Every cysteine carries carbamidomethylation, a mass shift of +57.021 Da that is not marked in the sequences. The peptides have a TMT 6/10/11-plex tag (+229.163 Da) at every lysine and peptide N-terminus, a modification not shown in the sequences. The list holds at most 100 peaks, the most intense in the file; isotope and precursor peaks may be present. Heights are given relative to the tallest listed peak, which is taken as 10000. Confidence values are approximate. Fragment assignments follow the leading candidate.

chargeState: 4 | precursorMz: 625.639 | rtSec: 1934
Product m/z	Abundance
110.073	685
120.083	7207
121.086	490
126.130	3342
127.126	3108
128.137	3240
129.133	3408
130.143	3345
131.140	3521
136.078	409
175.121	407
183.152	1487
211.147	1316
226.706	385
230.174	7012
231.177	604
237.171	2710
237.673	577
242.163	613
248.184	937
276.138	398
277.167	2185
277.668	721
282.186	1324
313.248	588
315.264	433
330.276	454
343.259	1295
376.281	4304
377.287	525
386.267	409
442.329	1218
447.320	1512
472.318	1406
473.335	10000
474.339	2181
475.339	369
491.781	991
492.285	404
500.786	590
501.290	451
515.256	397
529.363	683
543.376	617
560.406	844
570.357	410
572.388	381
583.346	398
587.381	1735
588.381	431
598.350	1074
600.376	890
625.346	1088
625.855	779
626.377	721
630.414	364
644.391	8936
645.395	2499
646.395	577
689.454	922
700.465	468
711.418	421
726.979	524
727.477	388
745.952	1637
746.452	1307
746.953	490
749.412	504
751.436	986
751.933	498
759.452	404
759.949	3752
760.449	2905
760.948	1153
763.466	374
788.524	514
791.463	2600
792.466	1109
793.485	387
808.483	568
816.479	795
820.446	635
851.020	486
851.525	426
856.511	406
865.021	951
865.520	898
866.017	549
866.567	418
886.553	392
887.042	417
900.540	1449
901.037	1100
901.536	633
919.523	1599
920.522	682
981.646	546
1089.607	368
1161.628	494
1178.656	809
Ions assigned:
- y1 +K, 376.281
- y2 +P, 473.335
- y2 2+, 237.171
- y3 +N, 587.381
- y4 +L, 700.465
- y7 +PLA, 981.646
- y9 2+ +NK, 726.979
- y11 3+ +QQ, 570.357
- b1 +L, 343.259
- b2 +V, 442.329
- b3 +S, 529.363
- b4 +D, 644.391
- b5 +F, 791.463
- b6 +Q, 919.523
- b8 +QN, 1161.628
- b9 2+ +K, 759.949
- b10 2+ +P, 808.483
- b11 2+ +L, 865.021
- b12 2+ +A, 900.540
- b9-NH3 2+, 751.436
- b11-NH3 2+, 856.511
- a1, 315.264
- a5, 763.466
- int. PL-CO, 183.152
- int. PL, 211.147
- int. FQ, 276.138
- int. PLA, 282.186
- int. NK, 472.318
- int. QNK, 600.376
- immonium F, 120.083
- cleaved tag, 230.174
- reporter ion, 126.130
- reporter ion, 127.126
- reporter ion, 128.137
- reporter ion, 129.133
- reporter ion, 130.143
- reporter ion, 131.140
- immonium F 13C, 121.086
- cleaved tag 13C, 231.177
- y2 2+ 13C, 237.673
- y1 13C, 377.287
- y2 13C, 474.339
- y2 13C2, 475.339
- y3 13C, 588.381
- b4 13C, 645.395
- b4 13C2, 646.395
- y9 2+ 13C, 727.477
- b9-NH3 2+ 13C, 751.933
- b9 2+ 13C, 760.449
- b9 2+ 13C2, 760.948
- b5 13C, 792.466
- b11 2+ 13C, 865.520
- b11 2+ 13C2, 866.017
- b12 2+ 13C, 901.037
- b12 2+ 13C2, 901.536
- b6 13C, 920.522
Call: LVSDFQQNKPLALNPK (confidence 0.99)
Mods: only the fixed ones | Chemical formula: C106[13C]12H194N25[15N]3O30 | Monoisotopic mass: 2498.4829 Da | Observed mass: 2498.527 Da | Residues whose order the peaks leave open: none

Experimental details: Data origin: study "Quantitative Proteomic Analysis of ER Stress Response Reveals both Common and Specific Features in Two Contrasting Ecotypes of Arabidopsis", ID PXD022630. Biological source: Arabidopsis thaliana. Protease for the digest: trypsin. Setup: Q Exactive, HCD.